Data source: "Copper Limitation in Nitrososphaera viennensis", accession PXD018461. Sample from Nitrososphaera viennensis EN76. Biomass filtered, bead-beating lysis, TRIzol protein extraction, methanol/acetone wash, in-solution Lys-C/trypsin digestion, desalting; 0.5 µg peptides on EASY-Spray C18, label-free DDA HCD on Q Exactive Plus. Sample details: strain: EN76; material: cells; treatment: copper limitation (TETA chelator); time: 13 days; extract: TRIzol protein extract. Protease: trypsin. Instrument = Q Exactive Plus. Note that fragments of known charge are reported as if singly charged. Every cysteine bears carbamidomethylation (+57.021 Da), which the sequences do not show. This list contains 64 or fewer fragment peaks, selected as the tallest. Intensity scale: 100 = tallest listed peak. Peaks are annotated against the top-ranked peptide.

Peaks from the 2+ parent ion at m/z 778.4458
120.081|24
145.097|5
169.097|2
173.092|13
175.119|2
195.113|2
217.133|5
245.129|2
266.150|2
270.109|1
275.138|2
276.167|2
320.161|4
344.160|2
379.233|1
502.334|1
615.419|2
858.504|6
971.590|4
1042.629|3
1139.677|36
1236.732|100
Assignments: 1236.732 -> y11+ | 1139.677 -> y10+ | 120.081 -> immonium F | 173.092 -> b2+ | 858.504 -> y7+ | 217.133 -> int(FP-CO) | 145.097 -> a2+ | 320.161 -> b3+ | 971.590 -> y8+ | 1042.629 -> y9+ | 245.129 -> int(FP) | 615.419 -> y5+ | 175.119 -> y1+ | 169.097 -> int(PA) | 266.150 -> int(PPA) | 276.167 -> y2+ | 195.113 -> int(PP) | 502.334 -> y4+ | 379.233 -> int(PPAL)
Matches:
* TAFPPALNEILITR	99%
Monoisotopic mass: 1554.8770 Da
Intensity explained: 98%
Backbone bonds with an ion: 10 of 13
Stretches of unproven order: T1-A2, N8-E9